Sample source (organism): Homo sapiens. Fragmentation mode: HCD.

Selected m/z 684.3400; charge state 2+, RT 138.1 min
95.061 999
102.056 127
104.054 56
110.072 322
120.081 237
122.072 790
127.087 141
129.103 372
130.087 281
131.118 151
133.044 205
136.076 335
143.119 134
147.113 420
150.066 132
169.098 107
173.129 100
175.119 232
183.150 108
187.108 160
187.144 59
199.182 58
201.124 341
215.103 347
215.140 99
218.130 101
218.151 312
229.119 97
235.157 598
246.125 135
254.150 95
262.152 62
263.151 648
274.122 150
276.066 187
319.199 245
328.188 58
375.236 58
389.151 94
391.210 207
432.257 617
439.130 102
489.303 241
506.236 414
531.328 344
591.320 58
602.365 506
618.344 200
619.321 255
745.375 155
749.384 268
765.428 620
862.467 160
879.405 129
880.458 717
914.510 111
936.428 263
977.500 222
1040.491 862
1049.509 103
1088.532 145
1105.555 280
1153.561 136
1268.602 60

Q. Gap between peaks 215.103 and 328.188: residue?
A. The distance between the peaks is 113.085, which fits the residue mass of leucine or isoleucine (L/I), 113.084.

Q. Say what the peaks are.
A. y1 +R 175.119 | y2 +S 262.152 | y3 +L 375.236 | y4 +G 432.257 | y5 +V 531.328 | y6 +A 602.365 | y7 +Y 765.428 | y8 +D 880.458 | y9 +C[Carbamidomethyl] 1040.491 | y10 +I 1153.561 | y11 +D 1268.602 | b2 +VD 215.103 | b3 +I 328.188 | b8 936.428 | a2 187.108 | internal DIC[Carbamidomethyl] 389.151 | internal C[Carbamidomethyl]DY 439.130 | Imm-C(cam) 133.044 | Imm-Y 136.076

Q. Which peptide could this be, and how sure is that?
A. VDIC[Carbamidomethyl]DYAVGLSR
Confidence: firm, 99%
Also possible: none close

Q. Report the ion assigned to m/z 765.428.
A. Ion: y7. m/z: 765.428. Corresponds to the last 7 residues (YAVGLSR), charge 1+.